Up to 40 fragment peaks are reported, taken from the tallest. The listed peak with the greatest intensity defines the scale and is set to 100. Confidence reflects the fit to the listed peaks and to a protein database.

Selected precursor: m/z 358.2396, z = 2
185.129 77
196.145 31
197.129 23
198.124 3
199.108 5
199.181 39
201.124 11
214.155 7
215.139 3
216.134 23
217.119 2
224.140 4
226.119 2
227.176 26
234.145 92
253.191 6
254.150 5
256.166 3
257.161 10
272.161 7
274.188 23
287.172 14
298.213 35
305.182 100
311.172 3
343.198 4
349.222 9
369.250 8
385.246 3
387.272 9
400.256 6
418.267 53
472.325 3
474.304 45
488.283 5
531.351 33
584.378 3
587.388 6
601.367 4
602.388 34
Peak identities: 234.145: y2+ +SK, 305.182: y3+ +A, 418.267: y4+ +I, 531.351: y5+ +I, 602.388: y6+ +A, 185.129: b2+ +LA, 298.213: b3+ +I, 216.134: y2-H2O+, 217.119: y2-NH3+, 287.172: y3-H2O+, 400.256: y4-H2O+, 201.124: y4-NH3++, 584.378: y6-H2O+, 199.181: II-CO internal, 227.176: II internal, 254.150: IAS-H2O internal, 272.161: IAS internal, 369.250: AIIA internal, 385.246: IIAS internal
Call: LAIIASK
Estimated probability: 0.99
Other contenders: none
Elemental formula: C33H62N8O9; Calculated mass: 714.4640 Da; Source protein: Peroxiredoxin family protein (CT0861, Q8KE31); Protein positions: 7-13

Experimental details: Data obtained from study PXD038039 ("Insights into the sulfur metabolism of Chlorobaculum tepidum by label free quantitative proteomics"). The sample originates from Chlorobaculum tepidum TLS. The sample: material: extracellular sulfur globules; time: 40 hours post incubation. The proteins underwent trypsin digestion. MS2 fragmentation method: HCD.